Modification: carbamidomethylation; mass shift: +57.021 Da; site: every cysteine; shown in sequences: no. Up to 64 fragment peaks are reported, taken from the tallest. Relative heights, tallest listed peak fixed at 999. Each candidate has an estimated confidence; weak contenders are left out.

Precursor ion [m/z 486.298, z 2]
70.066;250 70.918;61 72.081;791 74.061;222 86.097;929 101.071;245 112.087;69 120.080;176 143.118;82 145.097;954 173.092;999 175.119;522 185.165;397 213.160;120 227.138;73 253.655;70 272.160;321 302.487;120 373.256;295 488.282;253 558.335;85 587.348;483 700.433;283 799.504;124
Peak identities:
y1+ 175.119
y3+ 373.256
y4+ 488.282
y5+ 587.348
y6+ 700.433
y7+ 799.504
b2+ 173.092
b3+ 272.160
a1+ 74.061
a2+ 145.097
internal VI-CO 185.165
internal VI 213.160
V immonium 72.081
L/I immonium 86.097
R-NH3 immonium 112.087
Plausible peptides:
1. TAVIVDVVR	0.99
Mods: none; Molecular formula: C43H78N12O13; Calculated mass: 970.5811 Da; Observed mass: 970.581 Da; Residues the ladder does not order: T1-A2

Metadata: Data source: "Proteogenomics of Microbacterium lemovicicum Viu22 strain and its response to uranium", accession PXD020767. Taxon: Microbacterium sp. LEw-1055. The sample: strain: Viu22. Protease: trypsin. Acquired on Q Exactive HF.